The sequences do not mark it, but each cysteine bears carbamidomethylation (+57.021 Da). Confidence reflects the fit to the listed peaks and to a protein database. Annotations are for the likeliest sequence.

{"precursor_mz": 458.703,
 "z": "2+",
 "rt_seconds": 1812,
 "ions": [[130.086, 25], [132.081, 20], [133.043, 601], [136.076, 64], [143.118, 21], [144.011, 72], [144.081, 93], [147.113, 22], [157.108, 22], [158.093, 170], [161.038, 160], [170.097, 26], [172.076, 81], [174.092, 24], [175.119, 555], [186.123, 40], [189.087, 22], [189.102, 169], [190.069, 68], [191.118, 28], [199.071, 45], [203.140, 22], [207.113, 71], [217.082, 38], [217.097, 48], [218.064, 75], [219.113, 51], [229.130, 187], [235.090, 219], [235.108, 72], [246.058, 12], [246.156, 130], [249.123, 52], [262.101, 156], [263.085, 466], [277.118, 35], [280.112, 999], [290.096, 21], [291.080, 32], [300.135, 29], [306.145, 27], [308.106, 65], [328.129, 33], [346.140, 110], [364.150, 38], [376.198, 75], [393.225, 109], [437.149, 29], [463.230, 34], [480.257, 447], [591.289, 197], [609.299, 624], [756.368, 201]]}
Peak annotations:
mz,ion
480.257,y4
609.299,y5
756.368,y6
308.106,b2
437.149,b3
306.145,y3-H2O
463.230,y4-NH3
591.289,y5-H2O
290.096,b2-H2O
133.043,a1
280.112,a2
249.123,TF internal
277.118,FE internal
Sequences that fit:
- CFERTFG	80%
- something else	20%
Observed mass: 915.391 Da

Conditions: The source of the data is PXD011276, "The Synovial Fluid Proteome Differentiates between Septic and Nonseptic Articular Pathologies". The analysed material came from Equus caballus. The sample: material: synovial fluid; health: osteoarthritis; extract: ProteoMiner low-abundance protein enrichment, on-bead tryptic digest. The protein sample was treated with trypsin for digestion. Mass spectrometer: Q Exactive.